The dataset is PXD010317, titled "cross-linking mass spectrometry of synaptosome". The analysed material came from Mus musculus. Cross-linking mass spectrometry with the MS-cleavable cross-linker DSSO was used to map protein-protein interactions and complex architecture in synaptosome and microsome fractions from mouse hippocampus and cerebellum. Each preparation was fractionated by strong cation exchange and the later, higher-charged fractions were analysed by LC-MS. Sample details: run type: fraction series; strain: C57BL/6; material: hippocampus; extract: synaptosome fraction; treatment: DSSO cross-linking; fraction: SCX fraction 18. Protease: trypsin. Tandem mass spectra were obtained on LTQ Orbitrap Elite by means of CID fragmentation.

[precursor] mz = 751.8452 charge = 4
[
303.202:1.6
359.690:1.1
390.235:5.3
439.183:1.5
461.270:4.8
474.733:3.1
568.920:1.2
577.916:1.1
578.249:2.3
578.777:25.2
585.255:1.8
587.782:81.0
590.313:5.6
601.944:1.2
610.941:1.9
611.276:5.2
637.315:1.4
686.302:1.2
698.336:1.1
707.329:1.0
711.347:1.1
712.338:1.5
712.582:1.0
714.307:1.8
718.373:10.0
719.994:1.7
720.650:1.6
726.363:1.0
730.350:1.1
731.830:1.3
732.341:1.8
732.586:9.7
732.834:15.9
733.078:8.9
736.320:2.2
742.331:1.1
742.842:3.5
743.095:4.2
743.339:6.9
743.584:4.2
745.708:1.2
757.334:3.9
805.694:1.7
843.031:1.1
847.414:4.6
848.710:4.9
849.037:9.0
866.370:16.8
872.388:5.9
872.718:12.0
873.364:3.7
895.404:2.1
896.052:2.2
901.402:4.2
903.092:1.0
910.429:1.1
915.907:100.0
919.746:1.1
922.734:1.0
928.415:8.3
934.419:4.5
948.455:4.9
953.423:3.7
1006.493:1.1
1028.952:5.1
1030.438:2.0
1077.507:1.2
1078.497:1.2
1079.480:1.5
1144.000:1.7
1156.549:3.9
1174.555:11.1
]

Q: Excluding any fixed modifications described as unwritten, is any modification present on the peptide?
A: No.

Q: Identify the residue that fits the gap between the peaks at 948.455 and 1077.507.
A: Peak-to-peak difference 129.052; matches glutamate (E), residue mass 129.043.

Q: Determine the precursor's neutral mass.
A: 3003.352 Da, where the mass equals 4 times (m/z − 1.00728).

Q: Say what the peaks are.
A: 303.202 y3, 390.235 y4, 461.270 y5, 590.313 y6, 718.373 y7, 359.690 y7²⁺, 847.414 y8, 948.455 y9, 474.733 y9²⁺, 1077.507 y10, 1174.555 y11, 587.782 y11²⁺, 637.315 y12²⁺, 736.320 b11²⁺, 866.370 b13²⁺, 577.916 b13³⁺, 915.907 b14²⁺, 610.941 b14³⁺, 1028.952 b16²⁺, 686.302 b16³⁺, 1079.480 b17²⁺, 719.994 b17³⁺, 1144.000 b18²⁺, 805.694 b19³⁺, 848.710 b20³⁺, 872.388 b21³⁺, 901.402 b22³⁺, 934.419 b23³⁺, 953.423 b24³⁺, 1156.549 y11-H2O, 578.777 y11-H2O²⁺, 439.183 b7-NH3²⁺, 585.255 PETEQ internal, 578.249 b13³⁺+i, 849.037 b20³⁺+i, 872.718 b21³⁺+i

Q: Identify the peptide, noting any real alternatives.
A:
1. MVRNDMFYNHYPYVPETEQEASVGK: 0.99

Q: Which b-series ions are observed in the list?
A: b11, b13, b14, b16, b17, b18, b19, b20, b21, b22, b23 and b24.

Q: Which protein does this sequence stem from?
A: WD repeat and FYVE domain-containing protein 3 (Wdfy3, Q6VNB8), residues 2383 to 2407.

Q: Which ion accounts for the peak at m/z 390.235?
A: Peak m/z 390.235 -> y4: the last 4 residues (SVGK), charge 1+.